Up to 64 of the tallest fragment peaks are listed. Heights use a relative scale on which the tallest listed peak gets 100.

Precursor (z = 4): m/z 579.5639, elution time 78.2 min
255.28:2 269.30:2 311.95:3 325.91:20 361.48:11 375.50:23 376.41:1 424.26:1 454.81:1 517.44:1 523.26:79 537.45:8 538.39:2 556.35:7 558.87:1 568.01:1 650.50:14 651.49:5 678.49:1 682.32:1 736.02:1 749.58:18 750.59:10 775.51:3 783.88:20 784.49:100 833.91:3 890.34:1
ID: (+229.16)-HGLLVPNN(+0.98)TTDQELQHIR
Reliability: 50%
Lower-ranked matches: (+229.16)-HGLLVPN(+0.98)NTTDQELQHIR (15%); (+229.16)-HGLLVPNNTTDQ(+0.98)ELQHIR (5%); (+229.16)-HGLLVPNNTTDQELQ(+0.98)HIR (5%)
Observed mass: 2314.226 Da
Interpreted peaks for the leading candidate:
255.28 2 n/a
269.30 2 n/a
311.95 3 n/a
325.91 20 b(4)++
361.48 11 n/a
375.50 23 b(5)++
376.41 1 n/a
424.26 1 n/a
454.81 1 n/a
517.44 1 n/a
523.26 79 y(13)+++
537.45 8 b(3)
538.39 2 n/a
556.35 7 y(14)+++
558.87 1 n/a
568.01 1 n/a
650.50 14 b(4)
651.49 5 b(4) iso1
678.49 1 n/a
682.32 1 n/a
736.02 1 n/a
749.58 18 b(5)
750.59 10 b(5) iso1
775.51 3 n/a
783.88 20 y(13)++
784.49 100 n/a
833.91 3 y(14)++
890.34 1 n/a

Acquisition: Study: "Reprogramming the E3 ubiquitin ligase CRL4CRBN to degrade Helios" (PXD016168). Organism(s): Homo sapiens. Sample details: run type: fraction series; strain: Jurkat; material: cells; health: T-cell acute lymphoblastic leukemia cell line; time: 4 hours; tmt channels: vehicle (DMSO) x3, ALV1 1 µM, ALV2 1 µM; fraction: 22. Protein digestion was performed with trypsin. MS2 spectra: CID, acquired on Orbitrap Fusion Lumos. Fragments were measured at unit resolution, so match them within 0.5 m/z.